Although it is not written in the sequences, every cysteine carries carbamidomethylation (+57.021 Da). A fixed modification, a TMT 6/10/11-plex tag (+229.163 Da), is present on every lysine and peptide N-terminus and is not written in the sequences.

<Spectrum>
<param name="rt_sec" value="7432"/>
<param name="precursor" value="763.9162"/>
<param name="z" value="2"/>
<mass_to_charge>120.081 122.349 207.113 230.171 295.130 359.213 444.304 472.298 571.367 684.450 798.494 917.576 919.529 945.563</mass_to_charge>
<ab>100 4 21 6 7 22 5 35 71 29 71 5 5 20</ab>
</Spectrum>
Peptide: EIVLNFLSSFE (99%)
Elemental formula: C69[13C]4H112N13[15N]O21
Calculated monoisotopic mass: 1525.8231 Da
Error: -3.4 ppm
Intensity explained: 91%
Cleavages seen: 7 of 10
Protein's organism: Danio rerio
Stretches of unproven order: L7-S9, F10-E11
Matched peaks: y2 at 295.130; b1 at 359.213; b2 at 472.298; b3 at 571.367; b4 at 684.450; b5 at 798.494; b6 at 945.563; a2 at 444.304; immonium F at 120.081; cleaved tag at 230.171

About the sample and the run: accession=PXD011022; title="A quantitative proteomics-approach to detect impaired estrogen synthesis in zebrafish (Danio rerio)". Origin (species): Danio rerio. Sample conditions: material: testis; time: 21 days exposure. Enzyme: trypsin. Analysis was carried out on Q Exactive.